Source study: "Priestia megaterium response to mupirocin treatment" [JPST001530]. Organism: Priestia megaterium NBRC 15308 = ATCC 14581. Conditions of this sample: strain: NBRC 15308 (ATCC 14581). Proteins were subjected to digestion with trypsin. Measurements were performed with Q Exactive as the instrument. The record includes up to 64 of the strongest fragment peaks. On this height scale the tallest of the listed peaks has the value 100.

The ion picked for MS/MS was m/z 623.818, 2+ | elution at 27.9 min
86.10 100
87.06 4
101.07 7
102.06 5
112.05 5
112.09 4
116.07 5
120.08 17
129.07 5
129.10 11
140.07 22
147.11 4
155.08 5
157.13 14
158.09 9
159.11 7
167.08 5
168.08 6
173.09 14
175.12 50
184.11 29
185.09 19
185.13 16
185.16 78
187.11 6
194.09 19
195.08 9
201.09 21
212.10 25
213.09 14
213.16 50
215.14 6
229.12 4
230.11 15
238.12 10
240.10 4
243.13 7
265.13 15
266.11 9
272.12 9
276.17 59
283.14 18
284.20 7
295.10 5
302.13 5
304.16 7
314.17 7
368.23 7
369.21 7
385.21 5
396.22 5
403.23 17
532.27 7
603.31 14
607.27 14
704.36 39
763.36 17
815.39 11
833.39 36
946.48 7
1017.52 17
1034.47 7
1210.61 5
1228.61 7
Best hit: QTALETAEVER
Reliability: 0.99
PTMs: none; Cleavages seen: 9 of 10; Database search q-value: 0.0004; Source protein: Phenylalanine--tRNA ligase alpha subunit (pheS, A0A0B6ANQ7); Protein's organism: Priestia megaterium
Peak assignments: 86.10 imm. L/I, 101.07 a1, 102.06 imm. E, 112.09 imm. R-NH3, 155.08 int(TA-H2O), 157.13 int(AL-CO), 158.09 y1-NH3, 173.09 int(TA), 175.12 y1, 185.13 int(AL), 201.09 int(AE), 212.10 b2-H2O, 213.09 b2-NH3, 215.14 int(LE-CO), 229.12 int(EV), 230.11 b2, 243.13 int(LE), 283.14 b3-H2O, 302.13 int(ETA), 304.16 y2, 314.17 int(ALE), 396.22 b4-H2O, 403.23 y3, 532.27 y4, 603.31 y5, 704.36 y6, 815.39 y7-H2O, 833.39 y7, 946.48 y8, 1017.52 y9